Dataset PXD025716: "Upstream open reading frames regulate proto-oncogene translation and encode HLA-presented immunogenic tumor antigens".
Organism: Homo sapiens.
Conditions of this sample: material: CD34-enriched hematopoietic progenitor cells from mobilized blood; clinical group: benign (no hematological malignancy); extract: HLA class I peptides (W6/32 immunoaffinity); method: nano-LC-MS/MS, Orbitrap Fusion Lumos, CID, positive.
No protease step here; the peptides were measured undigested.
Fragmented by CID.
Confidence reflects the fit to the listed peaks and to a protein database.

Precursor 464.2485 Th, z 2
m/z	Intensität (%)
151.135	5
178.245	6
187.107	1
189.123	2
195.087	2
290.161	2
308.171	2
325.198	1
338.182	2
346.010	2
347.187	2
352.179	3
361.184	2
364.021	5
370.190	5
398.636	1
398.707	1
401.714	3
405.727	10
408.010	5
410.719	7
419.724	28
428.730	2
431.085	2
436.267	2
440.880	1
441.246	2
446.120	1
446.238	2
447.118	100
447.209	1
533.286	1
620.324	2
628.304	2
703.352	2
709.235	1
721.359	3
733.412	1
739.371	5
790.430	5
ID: HGLKSTDVA (prob. 0.99)
Modifications: none | Molecular formula: C39H66N12O14 | Error: +0.3 ppm | Matched intensity: 29% | Bond coverage: 6 of 8 | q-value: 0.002 | Taxon: Homo sapiens
Identified fragments:
189.123,y2
195.087,b2
290.161,b3-H2O
308.171,b3
361.184,b7-H2O++
370.190,b7++
410.719,b8-H2O++
419.724,b8++
436.267,b4
620.324,y6
721.359,b7-H2O
733.412,y7
739.371,b7
790.430,y8